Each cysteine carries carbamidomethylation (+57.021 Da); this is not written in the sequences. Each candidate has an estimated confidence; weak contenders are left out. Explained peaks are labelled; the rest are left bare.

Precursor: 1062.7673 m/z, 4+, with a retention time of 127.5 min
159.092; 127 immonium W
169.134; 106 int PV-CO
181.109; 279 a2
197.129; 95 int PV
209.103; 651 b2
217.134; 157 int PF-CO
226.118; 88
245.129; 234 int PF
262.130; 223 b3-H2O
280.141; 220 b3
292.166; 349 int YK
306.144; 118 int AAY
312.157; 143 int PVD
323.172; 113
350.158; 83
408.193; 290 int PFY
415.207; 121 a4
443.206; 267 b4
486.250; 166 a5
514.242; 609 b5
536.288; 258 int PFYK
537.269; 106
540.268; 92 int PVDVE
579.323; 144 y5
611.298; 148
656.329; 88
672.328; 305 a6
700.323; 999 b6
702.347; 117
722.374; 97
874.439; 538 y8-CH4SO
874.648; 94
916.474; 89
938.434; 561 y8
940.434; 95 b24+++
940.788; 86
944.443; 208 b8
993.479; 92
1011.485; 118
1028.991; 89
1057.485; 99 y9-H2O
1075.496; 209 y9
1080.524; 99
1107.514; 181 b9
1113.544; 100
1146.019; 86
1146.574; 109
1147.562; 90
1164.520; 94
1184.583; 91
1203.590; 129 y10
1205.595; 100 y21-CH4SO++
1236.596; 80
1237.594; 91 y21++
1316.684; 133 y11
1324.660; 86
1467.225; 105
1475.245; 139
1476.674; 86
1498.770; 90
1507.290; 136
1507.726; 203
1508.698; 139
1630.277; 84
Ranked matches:
  HAAYAWPFYKPVDVEALGLHDYCDIIKHPM(ox)DMSTIK (prob. 75%)
  HAAYAWPFYKPVDVEALGLHDYCDIIKHPMDM(ox)STIK (prob. 10%)
The site of the modification is ambiguous.
From protein: Bromodomain-containing protein 4 (BRD4, O60885) | Position in protein: 369-404 | Organism: Homo sapiens

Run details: Species of origin: Homo sapiens. Sample conditions: strain: HEK293T; material: Myc-BRD4 immunoprecipitate gel band; genotype: overexpression of Myc-BRD4. The digest was prepared with trypsin. Fragmentation: HCD; instrument: Orbitrap Fusion Lumos.